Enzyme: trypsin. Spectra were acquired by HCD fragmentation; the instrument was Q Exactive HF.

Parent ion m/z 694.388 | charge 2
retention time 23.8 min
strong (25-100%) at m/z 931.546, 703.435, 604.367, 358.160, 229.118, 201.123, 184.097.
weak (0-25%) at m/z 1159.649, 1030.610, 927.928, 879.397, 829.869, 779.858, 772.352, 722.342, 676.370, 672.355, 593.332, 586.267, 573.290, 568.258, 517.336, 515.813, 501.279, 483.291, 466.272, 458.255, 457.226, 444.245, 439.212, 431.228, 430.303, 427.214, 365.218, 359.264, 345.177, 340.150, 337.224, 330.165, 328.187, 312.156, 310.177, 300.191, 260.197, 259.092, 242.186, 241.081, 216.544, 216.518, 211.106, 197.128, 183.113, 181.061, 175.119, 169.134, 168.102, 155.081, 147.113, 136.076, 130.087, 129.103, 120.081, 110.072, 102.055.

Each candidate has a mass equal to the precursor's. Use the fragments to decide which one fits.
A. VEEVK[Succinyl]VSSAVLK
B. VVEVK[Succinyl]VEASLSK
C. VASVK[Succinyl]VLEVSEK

Answer: A, VEEVK[Succinyl]VSSAVLK.

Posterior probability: 99%
Fragment annotation:
147.113 y_1
260.197 y_2
359.264 y_3
430.303 y_4
517.336 y_5
604.367 y_6
703.435 y_7
931.546 y_8
466.272 y_8^2
1030.610 y_9
515.813 y_9^2
1159.649 y_10
229.118 b_2
358.160 b_3
457.226 b_4
129.103 y_1-H2O
130.087 y_1-NH3
242.186 y_2-H2O
211.106 b_2-H2O
340.150 b_3-H2O
427.214 b_7-H2O^2
201.123 a_2
330.165 a_3
241.081 internal-EE-H2O
259.092 internal-EE
300.191 internal-VK[Succinyl]-CO
328.187 internal-VK[Succinyl]
345.177 internal-VSSA
102.055 imm. E